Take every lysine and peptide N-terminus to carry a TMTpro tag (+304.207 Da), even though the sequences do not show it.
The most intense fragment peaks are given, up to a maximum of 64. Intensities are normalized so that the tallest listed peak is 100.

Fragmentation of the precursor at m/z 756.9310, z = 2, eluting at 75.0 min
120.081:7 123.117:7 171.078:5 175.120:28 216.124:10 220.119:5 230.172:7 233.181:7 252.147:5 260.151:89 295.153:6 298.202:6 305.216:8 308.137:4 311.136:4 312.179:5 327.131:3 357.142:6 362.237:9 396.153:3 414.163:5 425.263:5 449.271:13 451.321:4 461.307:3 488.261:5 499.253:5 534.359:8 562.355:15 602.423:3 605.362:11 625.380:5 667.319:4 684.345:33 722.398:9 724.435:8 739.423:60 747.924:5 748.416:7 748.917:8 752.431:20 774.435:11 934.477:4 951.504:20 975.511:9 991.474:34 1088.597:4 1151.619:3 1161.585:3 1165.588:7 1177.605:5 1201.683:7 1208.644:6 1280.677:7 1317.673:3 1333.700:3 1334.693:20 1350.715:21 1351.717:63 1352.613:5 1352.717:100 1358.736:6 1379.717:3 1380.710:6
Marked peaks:
y1 175.12
y2-NH3 295.15
intact tag 305.22
y2 312.18
internal-PDN 327.13
b1 362.24
internal-PDNS 414.16
y3 425.26
b2 449.27
a3 534.36
b3 562.36
y5 625.38
y6-NH3 722.40
y6 739.42
prec-H2O(2+) 747.92
prec-NH3(2+) 748.42
prec-NH3(2+) M+1 748.92
b5 774.44
y8-NH3 934.48
y8 951.50
b7 975.51
b8 1088.60
y10 1151.62
b9 1201.68
What it could be:
1) GSLPDNSILHR, secure
Formula: C59[13C]7H110N18[15N]2O20
From protein: Sorbin and SH3 domain-containing protein 2 (Sorbs2, Q3UTJ2)
Taxon: Mus musculus

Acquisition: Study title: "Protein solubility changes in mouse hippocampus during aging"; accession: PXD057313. Taxon: Mus musculus. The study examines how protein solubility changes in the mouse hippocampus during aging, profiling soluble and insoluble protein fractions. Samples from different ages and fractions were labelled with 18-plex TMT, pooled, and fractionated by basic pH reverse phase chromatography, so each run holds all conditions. The sample: run type: fraction series; material: hippocampus; fraction: 40. Digest: trypsin. MS2 spectra: HCD, acquired on Orbitrap Exploris 480.